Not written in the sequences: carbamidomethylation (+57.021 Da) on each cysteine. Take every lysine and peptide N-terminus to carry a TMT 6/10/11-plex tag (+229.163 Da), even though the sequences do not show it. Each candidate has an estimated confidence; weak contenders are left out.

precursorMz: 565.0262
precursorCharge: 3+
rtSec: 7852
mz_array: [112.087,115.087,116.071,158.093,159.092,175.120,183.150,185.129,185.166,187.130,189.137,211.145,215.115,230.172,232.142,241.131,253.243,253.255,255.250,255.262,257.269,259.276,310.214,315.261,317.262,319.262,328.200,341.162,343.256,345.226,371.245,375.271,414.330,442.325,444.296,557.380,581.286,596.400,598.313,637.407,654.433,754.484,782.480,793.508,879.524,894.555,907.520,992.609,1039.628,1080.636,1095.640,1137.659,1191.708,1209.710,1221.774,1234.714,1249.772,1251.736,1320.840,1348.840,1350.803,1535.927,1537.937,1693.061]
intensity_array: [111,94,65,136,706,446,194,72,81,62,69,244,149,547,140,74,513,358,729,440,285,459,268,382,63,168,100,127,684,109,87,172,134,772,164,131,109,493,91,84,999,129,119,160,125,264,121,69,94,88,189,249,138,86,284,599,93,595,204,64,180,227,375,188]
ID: LVPGWTRPIVIGR, probability 99%
Calculated monoisotopic mass: 1692.0402 Da | Matched intensity: 67% | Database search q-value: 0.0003
Fragment ions:
- 112.087: immonium R-NH3
- 158.093: y1-NH3
- 159.092: immonium W
- 175.120: y1
- 183.150: PI-CO internal
- 211.145: PI internal
- 215.115: y2-NH3
- 230.172: intact tag
- 232.142: y2
- 310.214: PIV internal
- 315.261: a1
- 328.200: y3-NH3
- 341.162: PGW internal
- 343.256: b1
- 345.226: y3
- 414.330: a2
- 442.325: b2
- 444.296: y4
- 557.380: y5
- 596.400: b4
- 598.313: PGWTR internal
- 637.407: y6-NH3
- 654.433: y6
- 754.484: a5
- 782.480: b5
- 793.508: y7-NH3
- 894.555: y8-NH3
- 1039.628: b7
- 1080.636: y9-NH3
- 1137.659: y10-NH3
- 1221.774: a9
- 1234.714: y11-NH3
- 1249.772: b9
- 1251.736: y11
- 1320.840: a10
- 1348.840: b10
- 1350.803: y12
- 1693.061: parent

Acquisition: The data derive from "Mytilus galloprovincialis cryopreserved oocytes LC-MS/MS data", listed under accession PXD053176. The biological source of the sample is Mytilus galloprovincialis. Sample conditions: material: oocytes; multiplexed conditions: seawater control, DMSO 1.5 M, ethylene glycol 1.5 M, each cryoprotectant with flash freezing or monitored slow freezing; fraction: 8. Proteins were subjected to digestion with trypsin. Acquisition was done on LTQ Orbitrap Elite.